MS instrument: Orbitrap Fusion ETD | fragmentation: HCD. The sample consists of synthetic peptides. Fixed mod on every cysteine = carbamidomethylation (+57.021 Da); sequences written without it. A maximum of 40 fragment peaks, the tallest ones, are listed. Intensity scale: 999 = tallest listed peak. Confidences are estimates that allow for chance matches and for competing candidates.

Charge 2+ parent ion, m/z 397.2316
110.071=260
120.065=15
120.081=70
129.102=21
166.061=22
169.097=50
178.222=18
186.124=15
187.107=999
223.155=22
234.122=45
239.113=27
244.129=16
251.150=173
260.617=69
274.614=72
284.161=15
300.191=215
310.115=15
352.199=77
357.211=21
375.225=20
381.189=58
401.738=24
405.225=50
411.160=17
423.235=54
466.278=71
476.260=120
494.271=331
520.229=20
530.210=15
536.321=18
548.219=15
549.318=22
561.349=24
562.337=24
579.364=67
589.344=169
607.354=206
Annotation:
187.107	y2 +PA
300.191	y3 +L
251.150	b2 +LH
352.199	b3 +T
423.235	b4 +A
494.271	b5 +A
607.354	b6 +L
169.097	y2-H2O
405.225	b4-H2O
476.260	b5-H2O
589.344	b6-H2O
223.155	a2
466.278	a5
579.364	a6
239.113	internal HT
244.129	internal TAA
357.211	internal TAAL
381.189	internal HTAA
110.071	imm(H)
Best match: LHTAALPA
Probability: 99%
Calculated mass: 792.4494 Da
Precursor mass error: -0.9 ppm
Matched intensity: 84%
Cleavages seen: 5 of 7
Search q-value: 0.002
Observed mass: 792.449 Da